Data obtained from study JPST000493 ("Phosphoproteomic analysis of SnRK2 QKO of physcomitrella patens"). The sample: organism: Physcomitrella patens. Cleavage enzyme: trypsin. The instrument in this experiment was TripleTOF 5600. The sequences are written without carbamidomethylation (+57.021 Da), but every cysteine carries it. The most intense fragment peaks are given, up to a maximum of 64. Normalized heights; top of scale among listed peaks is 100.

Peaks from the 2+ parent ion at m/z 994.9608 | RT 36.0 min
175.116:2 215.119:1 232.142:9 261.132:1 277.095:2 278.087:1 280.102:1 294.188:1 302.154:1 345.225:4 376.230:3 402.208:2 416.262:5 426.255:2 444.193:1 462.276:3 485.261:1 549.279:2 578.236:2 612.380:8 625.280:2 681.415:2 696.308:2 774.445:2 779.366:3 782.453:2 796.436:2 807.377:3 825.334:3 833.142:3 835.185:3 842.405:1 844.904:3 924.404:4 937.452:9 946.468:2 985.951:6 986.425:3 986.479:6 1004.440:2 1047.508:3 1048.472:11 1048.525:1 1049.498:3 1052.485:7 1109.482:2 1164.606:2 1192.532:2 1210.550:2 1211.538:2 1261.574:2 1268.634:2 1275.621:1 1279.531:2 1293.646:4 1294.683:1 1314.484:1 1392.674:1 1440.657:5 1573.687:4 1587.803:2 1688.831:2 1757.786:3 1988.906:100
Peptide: ATQTFM[+15.9949]EVQGTS[+79.9663]PVALGR
Estimated probability: 98%
Modified residues: oxidation on M6 and phosphorylation on S12 | Share of listed intensity explained: 73% | Bonds covered: 13 of 17
Peak annotations:
175.116,y1
232.142,y2
345.225,y3
416.262,y4
612.380,y6
681.415,y7-H3PO4
696.308,b6
779.366,y7
782.453,y8-H3PO4
825.334,b7
844.904,y15++
924.404,b8
937.452,y9
985.951,precursor-H2O++
1047.508,y10-H2O
1048.472,y10-NH3
1052.485,b9
1109.482,b10
1192.532,b11-H2O
1210.550,b11
1275.621,y12-H2O
1440.657,y13
1573.687,b14
1757.786,b16
1988.906,precursor